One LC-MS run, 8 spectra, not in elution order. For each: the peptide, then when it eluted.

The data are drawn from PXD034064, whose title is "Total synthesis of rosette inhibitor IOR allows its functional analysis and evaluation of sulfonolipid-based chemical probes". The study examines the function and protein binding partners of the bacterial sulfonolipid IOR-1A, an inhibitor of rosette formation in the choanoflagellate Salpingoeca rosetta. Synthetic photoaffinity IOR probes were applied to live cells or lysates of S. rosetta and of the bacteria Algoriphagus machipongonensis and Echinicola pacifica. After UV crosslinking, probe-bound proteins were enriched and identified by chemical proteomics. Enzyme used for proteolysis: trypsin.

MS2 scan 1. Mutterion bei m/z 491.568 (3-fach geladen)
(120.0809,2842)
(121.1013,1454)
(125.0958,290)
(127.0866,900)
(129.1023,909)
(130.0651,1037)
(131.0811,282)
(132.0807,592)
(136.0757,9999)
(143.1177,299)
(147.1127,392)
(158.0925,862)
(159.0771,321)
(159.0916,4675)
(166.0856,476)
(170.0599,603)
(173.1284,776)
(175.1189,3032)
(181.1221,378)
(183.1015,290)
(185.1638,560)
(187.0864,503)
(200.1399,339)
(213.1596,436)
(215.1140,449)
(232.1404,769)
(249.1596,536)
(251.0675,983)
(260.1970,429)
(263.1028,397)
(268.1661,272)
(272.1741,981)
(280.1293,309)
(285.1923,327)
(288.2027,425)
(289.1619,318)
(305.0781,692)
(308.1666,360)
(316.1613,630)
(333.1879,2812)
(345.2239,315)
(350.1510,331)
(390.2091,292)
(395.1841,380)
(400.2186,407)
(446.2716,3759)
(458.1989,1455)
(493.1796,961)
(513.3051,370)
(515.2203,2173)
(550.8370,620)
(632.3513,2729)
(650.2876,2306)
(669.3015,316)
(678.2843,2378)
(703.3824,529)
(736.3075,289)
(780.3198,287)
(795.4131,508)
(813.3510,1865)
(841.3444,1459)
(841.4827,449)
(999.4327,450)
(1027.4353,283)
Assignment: RDADGYYWITGR
ID confidence: almost certain, 99%
Interpreted peaks: 131.0811 = TG-CO internal; 136.0757 = immonium Y; 158.0925 = y(1)-NH3; 159.0771 = TG internal; 159.0916 = immonium W; 175.1189 = y(1); 215.1140 = y(2)-NH3; 232.1404 = y(2); 308.1666 = y(5)-NH3++; 316.1613 = y(3)-NH3; 333.1879 = y(3); 350.1510 = YW internal; 446.2716 = y(4); 458.1989 = b(4); 515.2203 = b(5); 632.3513 = y(5); 650.2876 = y(11)-NH3++; 678.2843 = b(6); 795.4131 = y(6); 813.3510 = a(7); 841.3444 = b(7); 999.4327 = a(8); 1027.4353 = b(8)
RT (min): 55.1

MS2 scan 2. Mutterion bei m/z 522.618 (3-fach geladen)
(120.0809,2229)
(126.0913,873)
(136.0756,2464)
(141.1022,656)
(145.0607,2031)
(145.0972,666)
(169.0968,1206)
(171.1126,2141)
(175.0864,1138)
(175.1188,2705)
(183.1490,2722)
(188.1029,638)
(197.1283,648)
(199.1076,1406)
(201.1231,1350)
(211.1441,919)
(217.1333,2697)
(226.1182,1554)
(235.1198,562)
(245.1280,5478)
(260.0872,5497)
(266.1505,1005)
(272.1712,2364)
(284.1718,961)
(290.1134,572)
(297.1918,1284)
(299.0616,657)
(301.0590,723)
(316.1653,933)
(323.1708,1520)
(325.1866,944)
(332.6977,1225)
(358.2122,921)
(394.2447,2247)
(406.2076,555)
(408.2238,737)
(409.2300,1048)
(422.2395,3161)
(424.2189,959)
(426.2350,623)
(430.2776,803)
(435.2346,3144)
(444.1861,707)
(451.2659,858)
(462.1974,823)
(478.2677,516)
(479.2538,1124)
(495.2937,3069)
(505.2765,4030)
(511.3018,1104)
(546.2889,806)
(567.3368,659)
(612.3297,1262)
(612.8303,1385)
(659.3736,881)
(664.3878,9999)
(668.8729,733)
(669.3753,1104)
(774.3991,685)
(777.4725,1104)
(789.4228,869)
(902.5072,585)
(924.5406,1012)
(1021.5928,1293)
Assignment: SGDLTAPFIPHGVVR
ID confidence: almost certain, 99%
Interpreted peaks: 120.0809 = immonium F; 145.0607 = b(2); 175.1188 = y(1); 260.0872 = b(3); 284.1718 = y(5)++; 316.1653 = APF internal; 332.6977 = y(6)++; 358.2122 = PFI internal; 430.2776 = y(4); 511.3018 = y(9)++; 567.3368 = y(5); 664.3878 = y(6); 777.4725 = y(7); 924.5406 = y(8); 1021.5928 = y(9)
RT (min): 61.9

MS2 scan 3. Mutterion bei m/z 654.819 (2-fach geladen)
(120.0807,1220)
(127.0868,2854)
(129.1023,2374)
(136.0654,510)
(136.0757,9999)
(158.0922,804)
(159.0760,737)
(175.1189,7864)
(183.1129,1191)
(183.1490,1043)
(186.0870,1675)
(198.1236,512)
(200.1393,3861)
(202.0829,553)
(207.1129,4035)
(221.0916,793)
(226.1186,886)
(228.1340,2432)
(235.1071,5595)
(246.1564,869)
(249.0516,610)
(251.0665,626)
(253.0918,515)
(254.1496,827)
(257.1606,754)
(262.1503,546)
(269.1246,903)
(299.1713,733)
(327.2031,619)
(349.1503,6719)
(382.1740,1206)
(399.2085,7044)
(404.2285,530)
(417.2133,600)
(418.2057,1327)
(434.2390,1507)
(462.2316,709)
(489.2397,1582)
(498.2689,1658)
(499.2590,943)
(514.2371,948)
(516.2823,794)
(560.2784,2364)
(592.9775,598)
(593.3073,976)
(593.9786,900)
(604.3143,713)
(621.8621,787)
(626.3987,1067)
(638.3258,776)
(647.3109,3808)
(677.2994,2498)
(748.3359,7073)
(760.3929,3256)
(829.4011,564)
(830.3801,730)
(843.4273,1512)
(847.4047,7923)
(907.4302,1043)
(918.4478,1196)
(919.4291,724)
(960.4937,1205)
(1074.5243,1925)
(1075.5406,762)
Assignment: YANIVAYDHSR
ID confidence: almost certain, 99%
Interpreted peaks: 136.0757 = immonium Y; 158.0922 = y(1)-NH3; 175.1189 = y(1); 186.0870 = AN internal; 200.1393 = NI-CO internal; 207.1129 = a(2); 228.1340 = NI internal; 235.1071 = b(2); 253.0918 = DH internal; 262.1503 = y(2); 299.1713 = ANI internal; 327.2031 = NIV internal; 349.1503 = b(3); 399.2085 = y(3); 434.2390 = a(4); 462.2316 = b(4); 514.2371 = y(4); 677.2994 = y(5); 748.3359 = y(6); 829.4011 = y(7)-H2O; 830.3801 = y(7)-NH3; 847.4047 = y(7); 960.4937 = y(8); 1074.5243 = y(9)
RT (min): 35.2

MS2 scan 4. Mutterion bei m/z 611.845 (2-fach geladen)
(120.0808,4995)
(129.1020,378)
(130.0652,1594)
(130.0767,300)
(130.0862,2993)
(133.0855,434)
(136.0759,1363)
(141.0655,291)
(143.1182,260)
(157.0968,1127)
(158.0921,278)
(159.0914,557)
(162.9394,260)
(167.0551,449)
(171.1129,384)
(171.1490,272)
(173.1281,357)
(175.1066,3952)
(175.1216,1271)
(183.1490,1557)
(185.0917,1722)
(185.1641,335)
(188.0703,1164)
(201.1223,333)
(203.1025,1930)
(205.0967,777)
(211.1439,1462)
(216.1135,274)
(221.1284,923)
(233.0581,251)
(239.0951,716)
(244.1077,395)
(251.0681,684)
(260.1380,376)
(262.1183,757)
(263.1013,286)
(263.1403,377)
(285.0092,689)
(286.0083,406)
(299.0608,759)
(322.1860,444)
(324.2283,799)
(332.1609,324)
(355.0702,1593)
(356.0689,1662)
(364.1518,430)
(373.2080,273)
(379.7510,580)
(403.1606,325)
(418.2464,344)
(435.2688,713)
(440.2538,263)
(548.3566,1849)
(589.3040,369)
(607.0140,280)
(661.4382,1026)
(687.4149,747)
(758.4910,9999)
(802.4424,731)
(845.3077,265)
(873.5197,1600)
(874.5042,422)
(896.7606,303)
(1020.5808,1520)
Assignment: TTFDPILLFR
ID confidence: almost certain, 99%
Interpreted peaks: 120.0808 = immonium F; 158.0921 = y(1)-NH3; 175.1066 = a(2); 175.1216 = y(1); 183.1490 = PI-CO internal; 185.0917 = b(2)-H2O; 203.1025 = b(2); 211.1439 = PI internal; 263.1013 = FD internal; 322.1860 = y(2); 324.2283 = PIL internal; 332.1609 = b(3)-H2O; 364.1518 = TFD internal; 379.7510 = y(6)++; 418.2464 = y(3)-NH3; 435.2688 = y(3); 548.3566 = y(4); 661.4382 = y(5); 758.4910 = y(6); 873.5197 = y(7); 1020.5808 = y(8)
RT (min): 85.2

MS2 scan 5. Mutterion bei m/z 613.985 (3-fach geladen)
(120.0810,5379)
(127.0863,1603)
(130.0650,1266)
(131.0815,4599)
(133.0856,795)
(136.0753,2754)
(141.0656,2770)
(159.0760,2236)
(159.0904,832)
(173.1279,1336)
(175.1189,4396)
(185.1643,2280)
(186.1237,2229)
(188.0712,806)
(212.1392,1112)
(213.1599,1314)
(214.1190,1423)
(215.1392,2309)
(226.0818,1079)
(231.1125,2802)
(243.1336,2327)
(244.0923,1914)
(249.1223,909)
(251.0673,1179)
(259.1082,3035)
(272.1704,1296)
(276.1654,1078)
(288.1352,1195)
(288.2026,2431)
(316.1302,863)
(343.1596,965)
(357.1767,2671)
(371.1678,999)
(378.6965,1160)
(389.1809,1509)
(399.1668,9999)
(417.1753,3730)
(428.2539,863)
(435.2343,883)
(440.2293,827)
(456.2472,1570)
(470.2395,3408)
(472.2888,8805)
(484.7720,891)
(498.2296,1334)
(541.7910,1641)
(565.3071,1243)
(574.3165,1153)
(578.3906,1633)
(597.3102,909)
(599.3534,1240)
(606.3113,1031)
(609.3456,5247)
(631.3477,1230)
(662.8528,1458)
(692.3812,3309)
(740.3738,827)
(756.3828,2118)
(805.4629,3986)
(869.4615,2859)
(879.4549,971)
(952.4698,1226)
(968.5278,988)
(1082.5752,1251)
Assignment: (-17.03)-QFGTVLENVIM(+15.99)HPVTR
ID confidence: almost certain, 99%
Interpreted peaks: 120.0810 = immonium F; 131.0815 = GT-CO internal; 141.0656 = GT-H2O internal; 159.0760 = GT internal; 175.1189 = y(1); 185.1643 = VL-CO internal; 186.1237 = NV-CO internal; 213.1599 = VL internal; 214.1190 = NV internal; 215.1392 = LE-CO internal; 226.0818 = EN-H2O internal; 231.1125 = a(2); 243.1336 = LE internal; 244.0923 = EN internal; 259.1082 = b(2); 276.1654 = y(2); 288.1352 = a(3); 316.1302 = b(3); 343.1596 = ENV internal; 357.1767 = LEN internal; 378.6965 = y(6)++; 389.1809 = a(4); 399.1668 = b(4)-H2O; 417.1753 = b(4); 435.2343 = y(7)++; 456.2472 = VLEN internal; 472.2888 = y(4); 484.7720 = y(8)++; 498.2296 = b(5)-H2O; 541.7910 = y(9)++; 574.3165 = y(10)-CH4SO++; 597.3102 = y(10)-H2O++; 606.3113 = y(10)++; 609.3456 = y(5); 662.8528 = y(11)++; 692.3812 = y(6)-CH4SO; 740.3738 = b(7)-H2O; 756.3828 = y(6); 805.4629 = y(7)-CH4SO; 869.4615 = y(7); 968.5278 = y(8); 1082.5752 = y(9)
RT (min): 83.9

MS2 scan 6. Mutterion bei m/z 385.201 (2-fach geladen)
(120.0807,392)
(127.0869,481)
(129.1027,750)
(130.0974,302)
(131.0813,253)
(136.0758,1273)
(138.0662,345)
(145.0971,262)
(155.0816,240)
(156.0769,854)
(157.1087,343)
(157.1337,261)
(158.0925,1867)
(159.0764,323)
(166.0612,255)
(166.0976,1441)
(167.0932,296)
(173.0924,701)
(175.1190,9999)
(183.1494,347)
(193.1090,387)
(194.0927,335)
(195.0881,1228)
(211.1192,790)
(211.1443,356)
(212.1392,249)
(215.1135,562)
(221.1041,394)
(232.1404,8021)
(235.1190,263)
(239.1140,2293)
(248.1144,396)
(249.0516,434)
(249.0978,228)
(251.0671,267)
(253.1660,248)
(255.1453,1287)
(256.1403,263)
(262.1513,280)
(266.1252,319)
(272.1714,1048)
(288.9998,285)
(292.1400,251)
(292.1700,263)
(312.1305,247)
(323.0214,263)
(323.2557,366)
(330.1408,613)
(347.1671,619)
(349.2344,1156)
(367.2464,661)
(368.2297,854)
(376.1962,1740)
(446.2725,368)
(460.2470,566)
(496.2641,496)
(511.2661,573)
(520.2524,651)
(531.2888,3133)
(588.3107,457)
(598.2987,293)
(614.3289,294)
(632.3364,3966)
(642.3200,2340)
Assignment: HTALDGR
ID confidence: almost certain, 99%
Interpreted peaks: 145.0971 = TA-CO internal; 155.0816 = TA-H2O internal; 157.1087 = y(1)-H2O; 158.0925 = y(1)-NH3; 173.0924 = TA internal; 175.1190 = y(1); 211.1192 = a(2); 215.1135 = y(2)-NH3; 221.1041 = b(2)-H2O; 232.1404 = y(2); 239.1140 = b(2); 292.1400 = b(3)-H2O; 330.1408 = y(3)-NH3; 347.1671 = y(3); 376.1962 = precursor-H2O++; 460.2470 = y(4); 520.2524 = b(5)-H2O; 531.2888 = y(5); 614.3289 = y(6)-H2O; 632.3364 = y(6)
RT (min): 15.2

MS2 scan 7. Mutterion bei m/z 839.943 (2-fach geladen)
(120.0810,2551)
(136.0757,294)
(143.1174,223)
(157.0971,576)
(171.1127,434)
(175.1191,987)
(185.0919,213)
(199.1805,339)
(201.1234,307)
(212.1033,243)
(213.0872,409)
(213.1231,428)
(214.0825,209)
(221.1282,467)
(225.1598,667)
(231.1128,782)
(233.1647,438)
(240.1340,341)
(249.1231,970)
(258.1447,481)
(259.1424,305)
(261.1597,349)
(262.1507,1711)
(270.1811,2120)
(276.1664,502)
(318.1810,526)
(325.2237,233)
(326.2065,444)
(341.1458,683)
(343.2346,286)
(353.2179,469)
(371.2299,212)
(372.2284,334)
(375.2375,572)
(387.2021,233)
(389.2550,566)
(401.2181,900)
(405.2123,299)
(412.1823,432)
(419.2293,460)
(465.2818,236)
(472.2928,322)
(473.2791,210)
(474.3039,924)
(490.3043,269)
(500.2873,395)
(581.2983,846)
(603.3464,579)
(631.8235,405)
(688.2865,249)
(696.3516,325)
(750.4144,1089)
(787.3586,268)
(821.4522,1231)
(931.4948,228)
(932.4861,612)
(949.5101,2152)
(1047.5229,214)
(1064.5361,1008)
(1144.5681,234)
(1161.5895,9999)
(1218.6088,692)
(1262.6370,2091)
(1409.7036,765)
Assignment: VGLFTPDQAFEVVTR
ID confidence: almost certain, 99%
Interpreted peaks: 120.0810 = immonium F; 143.1174 = GL-CO internal; 157.0971 = b(2); 171.1127 = GL internal; 175.1191 = y(1); 185.0919 = PD-CO internal; 201.1234 = VT internal; 213.0872 = PD internal; 221.1282 = FT-CO internal; 231.1128 = FT-H2O internal; 233.1647 = LF-CO internal; 249.1231 = FT internal; 259.1424 = y(2)-NH3; 261.1597 = LF internal; 270.1811 = b(3); 276.1664 = y(2); 318.1810 = GLF internal; 341.1458 = PDQ internal; 375.2375 = y(3); 412.1823 = PDQA internal; 419.2293 = GLFT internal; 474.3039 = y(4); 500.2873 = b(5)-H2O; 581.2983 = y(10)++; 603.3464 = y(5); 631.8235 = y(11)++; 696.3516 = y(12)-H2O++; 750.4144 = y(6); 821.4522 = y(7); 931.4948 = y(8)-H2O; 932.4861 = y(8)-NH3; 949.5101 = y(8); 1064.5361 = y(9); 1144.5681 = y(10)-NH3; 1161.5895 = y(10); 1262.6370 = y(11); 1409.7036 = y(12)
RT (min): 81.5

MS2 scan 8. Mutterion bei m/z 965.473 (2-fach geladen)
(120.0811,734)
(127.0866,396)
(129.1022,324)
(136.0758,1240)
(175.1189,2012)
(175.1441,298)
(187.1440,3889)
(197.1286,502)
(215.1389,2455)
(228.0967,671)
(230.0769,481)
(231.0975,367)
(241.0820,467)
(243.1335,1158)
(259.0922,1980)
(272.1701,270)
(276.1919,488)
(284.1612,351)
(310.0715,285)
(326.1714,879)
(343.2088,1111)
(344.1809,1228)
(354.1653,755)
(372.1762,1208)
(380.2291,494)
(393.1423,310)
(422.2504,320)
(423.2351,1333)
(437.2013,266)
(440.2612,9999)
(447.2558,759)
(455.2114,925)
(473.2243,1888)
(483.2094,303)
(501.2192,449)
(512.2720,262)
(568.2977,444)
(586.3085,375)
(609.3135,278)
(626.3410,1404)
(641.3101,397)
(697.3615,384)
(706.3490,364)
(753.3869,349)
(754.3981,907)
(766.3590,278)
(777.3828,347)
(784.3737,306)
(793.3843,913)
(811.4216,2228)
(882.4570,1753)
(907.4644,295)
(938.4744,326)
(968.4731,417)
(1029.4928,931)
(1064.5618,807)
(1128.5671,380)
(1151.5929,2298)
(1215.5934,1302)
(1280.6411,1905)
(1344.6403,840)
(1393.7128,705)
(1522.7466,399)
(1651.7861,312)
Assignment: TIEELESVM(+15.99)AGGAWPPAR
ID confidence: almost certain, 99%
Interpreted peaks: 175.1189 = y(1); 187.1440 = a(2); 197.1286 = b(2)-H2O; 215.1389 = b(2); 231.0975 = EE-CO internal; 241.0820 = EE-H2O internal; 243.1335 = IE internal; 259.0922 = EE internal; 326.1714 = b(3)-H2O; 343.2088 = y(3); 344.1809 = b(3); 354.1653 = IEE-H2O internal; 372.1762 = IEE internal; 422.2504 = y(4)-H2O; 423.2351 = y(4)-NH3; 440.2612 = y(4); 455.2114 = b(4)-H2O; 473.2243 = b(4); 501.2192 = EELE internal; 568.2977 = b(5)-H2O; 586.3085 = b(5); 609.3135 = y(5)-NH3; 626.3410 = y(5); 754.3981 = y(7); 784.3737 = b(7)-H2O; 811.4216 = y(8); 882.4570 = y(9); 1029.4928 = y(10); 1064.5618 = y(11)-CH4SO; 1128.5671 = y(11); 1151.5929 = y(12)-CH4SO; 1215.5934 = y(12); 1280.6411 = y(13)-CH4SO; 1344.6403 = y(13); 1393.7128 = y(14)-CH4SO
RT (min): 68.0